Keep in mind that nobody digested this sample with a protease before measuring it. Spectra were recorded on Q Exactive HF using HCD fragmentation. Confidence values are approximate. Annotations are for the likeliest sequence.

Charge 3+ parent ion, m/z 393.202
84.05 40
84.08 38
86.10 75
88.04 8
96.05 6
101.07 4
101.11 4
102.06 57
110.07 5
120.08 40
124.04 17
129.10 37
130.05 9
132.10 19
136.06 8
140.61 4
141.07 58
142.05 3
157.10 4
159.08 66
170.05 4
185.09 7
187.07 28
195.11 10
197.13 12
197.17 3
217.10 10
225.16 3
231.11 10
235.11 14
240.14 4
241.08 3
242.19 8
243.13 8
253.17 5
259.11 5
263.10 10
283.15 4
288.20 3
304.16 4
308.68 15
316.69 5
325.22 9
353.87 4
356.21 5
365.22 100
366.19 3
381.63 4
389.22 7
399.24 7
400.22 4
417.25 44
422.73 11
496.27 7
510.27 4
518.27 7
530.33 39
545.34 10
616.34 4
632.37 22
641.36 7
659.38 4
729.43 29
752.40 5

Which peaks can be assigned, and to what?
84.05 = imm(E-H2O), 84.08 = imm(K-NH3), 86.10 = imm(L/I), 88.04 = imm(D), 101.11 = imm(K), 102.06 = imm(E), 120.08 = imm(F), 132.10 = y1, 157.10 = internal-PS-CO, 159.08 = a2, 185.09 = internal-PS, 187.07 = b2, 235.11 = internal-FD-CO, 263.10 = internal-FD, 288.20 = y2, 316.69 = y5^2, 356.21 = y6-H2O^2, 365.22 = y6^2, 399.24 = y3-H2O, 400.22 = y3-NH3, 417.25 = y3, 422.73 = y7^2, 496.27 = y8^2, 545.34 = y4, 632.37 = y5, 729.43 = y6

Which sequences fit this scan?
{"GEFDPSKERL": "very high"}
Apparently also in the isolation window: KLM[Oxidation]EEIREL, charge 3, m/z 392.88; its peaks: 242.19 = b2, 389.22 = b3, 518.27 = b4, 530.33 = y4, 659.38 = y5